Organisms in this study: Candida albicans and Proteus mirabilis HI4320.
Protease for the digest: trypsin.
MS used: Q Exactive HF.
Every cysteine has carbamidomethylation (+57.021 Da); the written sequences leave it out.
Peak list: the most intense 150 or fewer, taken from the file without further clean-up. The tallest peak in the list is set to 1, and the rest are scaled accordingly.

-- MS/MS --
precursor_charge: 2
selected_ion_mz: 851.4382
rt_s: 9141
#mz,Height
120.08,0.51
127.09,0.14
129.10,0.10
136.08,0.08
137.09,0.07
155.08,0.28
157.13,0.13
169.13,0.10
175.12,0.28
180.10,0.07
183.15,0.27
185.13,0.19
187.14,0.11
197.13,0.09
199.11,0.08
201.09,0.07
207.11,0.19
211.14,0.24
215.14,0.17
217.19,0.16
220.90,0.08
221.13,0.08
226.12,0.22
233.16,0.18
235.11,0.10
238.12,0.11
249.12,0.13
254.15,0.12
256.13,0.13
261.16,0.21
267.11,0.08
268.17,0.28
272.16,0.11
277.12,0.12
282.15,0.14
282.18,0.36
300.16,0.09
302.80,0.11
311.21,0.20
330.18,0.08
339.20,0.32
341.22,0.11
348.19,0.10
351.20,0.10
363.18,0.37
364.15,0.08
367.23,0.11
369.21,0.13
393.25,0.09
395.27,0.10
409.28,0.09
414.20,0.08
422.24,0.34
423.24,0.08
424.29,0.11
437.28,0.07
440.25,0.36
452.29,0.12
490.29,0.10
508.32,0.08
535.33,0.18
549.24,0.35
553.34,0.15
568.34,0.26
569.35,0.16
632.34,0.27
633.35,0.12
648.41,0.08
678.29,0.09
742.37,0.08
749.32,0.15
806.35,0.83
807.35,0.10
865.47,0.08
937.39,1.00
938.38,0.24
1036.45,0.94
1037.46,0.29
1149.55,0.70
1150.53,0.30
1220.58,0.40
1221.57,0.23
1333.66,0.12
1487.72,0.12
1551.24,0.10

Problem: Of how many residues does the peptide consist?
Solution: It has 17 residues.

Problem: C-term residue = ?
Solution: Arginine, written R.

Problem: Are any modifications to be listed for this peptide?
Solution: No, there is none to report.

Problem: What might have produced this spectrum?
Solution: LTGPLALVMGAEGEGMR
ID confidence: 99%

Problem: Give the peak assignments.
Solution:
int(GP-CO)	127.09
int(GP)	155.08
int(LA-CO)	157.13
y1	175.12
int(PL-CO)	183.15
int(LA)	185.13
a2	187.14
b2-H2O	197.13
int(AE)	201.09
int(PL)	211.14
b2	215.14
int(TGP-H2O)	238.12
b3-H2O	254.15
int(TGP)	256.13
int(GPL)	268.17
b3	272.16
int(PLA)	282.18
int(GPLA)	339.20
a4	341.22
b4-H2O	351.20
y3	363.18
b4	369.21
int(PLAL)	395.27
b6-H2O	535.33
y5	549.24
b6	553.34
b7-H2O	648.41
y6	678.29
y7	749.32
y8	806.35
y8 isotope	807.35
y9	937.39
y9 isotope	938.38
y10	1036.45
y10 isotope	1037.46
y11	1149.55
y12	1220.58
y13	1333.66
y15	1487.72

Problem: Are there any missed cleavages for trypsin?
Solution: None were missed.

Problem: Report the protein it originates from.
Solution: 23S rRNA (guanosine-2'-O-)-methyltransferase RlmB (rlmB, B4F274, Proteus mirabilis), residues 188 to 204.